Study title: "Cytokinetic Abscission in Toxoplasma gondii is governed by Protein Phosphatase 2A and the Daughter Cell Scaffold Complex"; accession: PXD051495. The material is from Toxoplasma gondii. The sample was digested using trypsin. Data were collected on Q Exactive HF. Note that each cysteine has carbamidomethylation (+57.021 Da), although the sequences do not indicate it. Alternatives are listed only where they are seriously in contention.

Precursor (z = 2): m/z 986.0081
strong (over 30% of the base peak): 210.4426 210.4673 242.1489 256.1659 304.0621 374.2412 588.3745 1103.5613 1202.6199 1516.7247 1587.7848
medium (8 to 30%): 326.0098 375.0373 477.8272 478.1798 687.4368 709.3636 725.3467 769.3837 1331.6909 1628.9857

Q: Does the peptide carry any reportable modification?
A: No, there is none to report.

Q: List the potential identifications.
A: AALQAGQEVGDDEVTINIK
Reliability: 99%
Runners-up: none found

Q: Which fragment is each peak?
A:
- 242.1489: internal LQ
- 256.1659: b3
- 374.2412: y3
- 588.3745: y5
- 687.4368: y6
- 769.3837: b8
- 1103.5613: y10
- 1202.6199: y11
- 1331.6909: y12
- 1516.7247: y14
- 1587.7848: y15

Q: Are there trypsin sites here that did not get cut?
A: Zero missed sites.

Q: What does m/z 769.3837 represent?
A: The signal at m/z 769.3837 corresponds to b8, namely the first 8 residues (AALQAGQE), charge 1+.

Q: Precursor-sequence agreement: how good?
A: The calculated m/z equals 986.0051; accordingly, the error equals +3.0 ppm.

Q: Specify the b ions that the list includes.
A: b3 and b8.